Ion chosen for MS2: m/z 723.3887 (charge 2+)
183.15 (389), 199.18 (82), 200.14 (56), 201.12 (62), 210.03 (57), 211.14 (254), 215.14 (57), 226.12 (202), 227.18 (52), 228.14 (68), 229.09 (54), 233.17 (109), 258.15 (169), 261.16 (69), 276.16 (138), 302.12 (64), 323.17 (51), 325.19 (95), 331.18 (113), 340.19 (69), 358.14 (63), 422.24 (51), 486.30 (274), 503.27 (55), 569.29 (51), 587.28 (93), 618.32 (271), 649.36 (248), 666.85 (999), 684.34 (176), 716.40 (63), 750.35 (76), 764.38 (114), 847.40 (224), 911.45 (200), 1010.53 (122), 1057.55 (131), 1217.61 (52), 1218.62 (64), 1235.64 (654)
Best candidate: IPPQVFDYPIEK, 99%
Chemical formula: C70H104N14O19; Precursor error: +1.8 ppm; Share of listed intensity explained: 80%; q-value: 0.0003; Precursor neutral mass: 1444.763 Da
What each peak is:
276.16	y2
486.30	y4
649.36	y5
764.38	y6
911.45	y7
1010.53	y8
1235.64	y10
618.32	y10^2
666.85	y11^2
211.14	b2
1057.55	b9
258.15	y2-H2O
1217.61	y10-H2O
1218.62	y10-NH3
183.15	a2
200.14	internal QV-CO
226.12	internal PQ
228.14	internal QV
325.19	internal PQV
340.19	internal PIE
422.24	internal PPQV
587.28	internal PQVFD
684.34	internal PPQVFD
750.35	internal PQVFDY

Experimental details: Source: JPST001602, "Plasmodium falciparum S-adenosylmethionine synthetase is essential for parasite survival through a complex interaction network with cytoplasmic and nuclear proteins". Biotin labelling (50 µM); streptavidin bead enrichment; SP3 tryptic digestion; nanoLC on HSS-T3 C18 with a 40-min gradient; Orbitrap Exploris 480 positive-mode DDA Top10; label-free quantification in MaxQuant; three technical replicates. Proteins were subjected to digestion with trypsin. Ions fragmented via HCD.